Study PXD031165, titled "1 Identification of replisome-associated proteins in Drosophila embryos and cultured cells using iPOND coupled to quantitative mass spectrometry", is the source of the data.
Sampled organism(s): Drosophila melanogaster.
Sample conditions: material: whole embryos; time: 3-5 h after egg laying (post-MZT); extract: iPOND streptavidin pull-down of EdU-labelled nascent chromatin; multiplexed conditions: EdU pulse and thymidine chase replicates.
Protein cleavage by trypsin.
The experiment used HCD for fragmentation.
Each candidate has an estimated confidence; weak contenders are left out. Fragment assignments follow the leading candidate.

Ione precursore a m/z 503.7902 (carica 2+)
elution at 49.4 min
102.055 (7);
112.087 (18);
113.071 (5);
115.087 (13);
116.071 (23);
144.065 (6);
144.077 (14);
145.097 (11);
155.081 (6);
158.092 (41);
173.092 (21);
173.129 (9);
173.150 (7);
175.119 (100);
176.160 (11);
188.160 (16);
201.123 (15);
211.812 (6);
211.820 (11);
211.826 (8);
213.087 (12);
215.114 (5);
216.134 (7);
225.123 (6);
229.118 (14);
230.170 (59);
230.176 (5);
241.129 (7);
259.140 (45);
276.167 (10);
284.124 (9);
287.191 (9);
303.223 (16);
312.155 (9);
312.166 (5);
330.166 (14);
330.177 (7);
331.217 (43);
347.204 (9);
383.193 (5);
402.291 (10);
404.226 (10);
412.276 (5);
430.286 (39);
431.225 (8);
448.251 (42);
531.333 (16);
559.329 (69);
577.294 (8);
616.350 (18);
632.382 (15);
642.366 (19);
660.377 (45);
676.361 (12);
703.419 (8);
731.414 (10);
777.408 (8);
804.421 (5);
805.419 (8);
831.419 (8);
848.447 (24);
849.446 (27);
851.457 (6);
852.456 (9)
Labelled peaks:
175.119 → y1
276.167 → y2
347.204 → y3
448.251 → y4
577.294 → y5
676.361 → y6
331.217 → b1
430.286 → b2
559.329 → b3
660.377 → b4
731.414 → b5
158.092 → y1-17
259.140 → y2-17
330.177 → y3-17
431.225 → y4-17
412.276 → b2-18
642.366 → b4-18
303.223 → a1
402.291 → a2
531.333 → a3
632.382 → a4
703.419 → a5
145.097 → int TA-28
155.081 → int TA-18
173.092 → int TA
201.123 → int VE-28
229.118 → int VE
312.155 → int VET-18
330.166 → int VET
102.055 → imm E
112.087 → imm R-17
230.170 → cleaved tag
Candidate: [TMT6plex]-TVETATR, 99%
Modifications: a TMT 6/10/11-plex tag on the N-terminus
Calculated monoisotopic mass: 1005.5658 Da
Matched intensity: 70%
Bond coverage: 6 of 6
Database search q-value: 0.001
Taxon: Drosophila melanogaster